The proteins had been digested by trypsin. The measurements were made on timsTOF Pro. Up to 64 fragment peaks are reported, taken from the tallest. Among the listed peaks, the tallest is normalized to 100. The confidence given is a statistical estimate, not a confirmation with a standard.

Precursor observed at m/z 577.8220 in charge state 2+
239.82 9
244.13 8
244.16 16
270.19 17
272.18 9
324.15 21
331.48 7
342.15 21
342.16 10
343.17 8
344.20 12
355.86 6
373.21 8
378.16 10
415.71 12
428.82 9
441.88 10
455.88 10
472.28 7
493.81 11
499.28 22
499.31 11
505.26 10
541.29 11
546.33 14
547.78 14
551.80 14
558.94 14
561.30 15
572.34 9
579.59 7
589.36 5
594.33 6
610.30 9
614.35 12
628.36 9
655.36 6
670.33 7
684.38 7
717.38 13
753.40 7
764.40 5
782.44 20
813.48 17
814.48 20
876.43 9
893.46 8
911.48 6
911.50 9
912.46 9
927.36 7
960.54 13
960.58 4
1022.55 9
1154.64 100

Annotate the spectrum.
{"y2": 244.16, "y3": 373.21, "y4": 472.28, "y6": 614.35, "y8": 813.48, "y9": 960.54, "b3": 342.16, "b5": 541.29, "b8": 782.44, "b9": 911.48, "b3-H2O": 324.15, "b6-H2O": 594.33, "b9-H2O": 893.46}

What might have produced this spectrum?
GHFAKAAVEPK (confidence 0.99)